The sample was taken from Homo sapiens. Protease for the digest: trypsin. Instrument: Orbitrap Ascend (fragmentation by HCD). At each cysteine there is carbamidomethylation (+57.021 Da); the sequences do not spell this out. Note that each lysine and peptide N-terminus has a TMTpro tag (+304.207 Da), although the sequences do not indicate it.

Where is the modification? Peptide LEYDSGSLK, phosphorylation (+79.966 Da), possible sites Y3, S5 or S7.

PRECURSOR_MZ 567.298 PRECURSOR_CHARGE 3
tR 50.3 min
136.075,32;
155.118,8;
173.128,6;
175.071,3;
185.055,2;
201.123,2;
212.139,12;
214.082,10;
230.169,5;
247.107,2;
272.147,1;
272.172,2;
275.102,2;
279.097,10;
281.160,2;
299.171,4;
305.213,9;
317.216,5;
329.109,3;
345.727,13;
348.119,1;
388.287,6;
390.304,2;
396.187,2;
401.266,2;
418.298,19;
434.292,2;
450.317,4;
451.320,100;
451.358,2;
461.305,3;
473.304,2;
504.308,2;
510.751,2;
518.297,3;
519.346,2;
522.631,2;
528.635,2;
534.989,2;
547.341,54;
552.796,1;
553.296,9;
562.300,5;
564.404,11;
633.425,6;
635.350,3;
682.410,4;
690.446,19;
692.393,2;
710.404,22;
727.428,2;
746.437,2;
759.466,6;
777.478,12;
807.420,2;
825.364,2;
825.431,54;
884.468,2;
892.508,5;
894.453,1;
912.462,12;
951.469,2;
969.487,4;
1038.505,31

LEYDSGS(ph)LK, modified at S7. Ion(s) b5 at 912.462 and b6 at 969.487: match for S7, no match for S5. Supporting ion data: b3 at 710.404, b4 at 825.431 and b5 at 912.462. Fit: S7, not Y3.

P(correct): 99%
Assignments:
- immonium Y, 136.075
- int. YD, 279.097
- tag ion, 305.213
- y3-H3PO4++, 317.216
- y4-H3PO4++, 345.727
- a1, 390.304
- b1, 418.298
- y1-NH3, 434.292
- y1, 451.320
- a2, 519.346
- b2, 547.341
- y2, 564.404
- y3-H3PO4, 633.425
- a3, 682.410
- y4-H3PO4, 690.446
- b3-H2O, 692.393
- b3, 710.404
- y5-H3PO4, 777.478
- b4-H2O, 807.420
- b4, 825.431
- a5, 884.468
- y6-H3PO4, 892.508
- b5-H2O, 894.453
- b5, 912.462
- b6-H2O, 951.469
- b6, 969.487
- b7-H3PO4, 1038.505